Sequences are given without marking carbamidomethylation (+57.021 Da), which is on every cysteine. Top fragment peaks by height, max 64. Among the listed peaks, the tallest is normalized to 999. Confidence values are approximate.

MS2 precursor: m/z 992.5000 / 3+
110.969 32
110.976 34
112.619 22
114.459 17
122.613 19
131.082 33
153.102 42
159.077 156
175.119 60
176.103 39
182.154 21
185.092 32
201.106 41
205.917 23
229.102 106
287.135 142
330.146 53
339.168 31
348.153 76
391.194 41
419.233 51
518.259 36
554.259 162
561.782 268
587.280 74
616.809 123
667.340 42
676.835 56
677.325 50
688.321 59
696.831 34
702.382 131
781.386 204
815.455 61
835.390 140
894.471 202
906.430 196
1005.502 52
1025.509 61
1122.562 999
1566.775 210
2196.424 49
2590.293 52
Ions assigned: {"175.119": "y1 +R", "587.280": "y5", "688.321": "y6 +T", "835.390": "y7 +F", "906.430": "y8 +A", "1005.502": "y9 +V", "676.835": "y12++ +PSY", "1566.775": "y14 +IT", "287.135": "y2-NH3", "1122.562": "b10-NH3", "561.782": "b10-NH3++", "185.092": "int PS", "330.146": "int PSY-H2O", "348.153": "int PSY", "518.259": "int PSYVA"}
Interpretation: [+43.0058]-RVEIIANDQGNRITPSYVAFTPEGER (high)
Precursor mass error: -3.9 ppm
Measured neutral mass: 2974.478 Da

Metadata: The sample material stems from Homo sapiens. Fragmentation = HCD.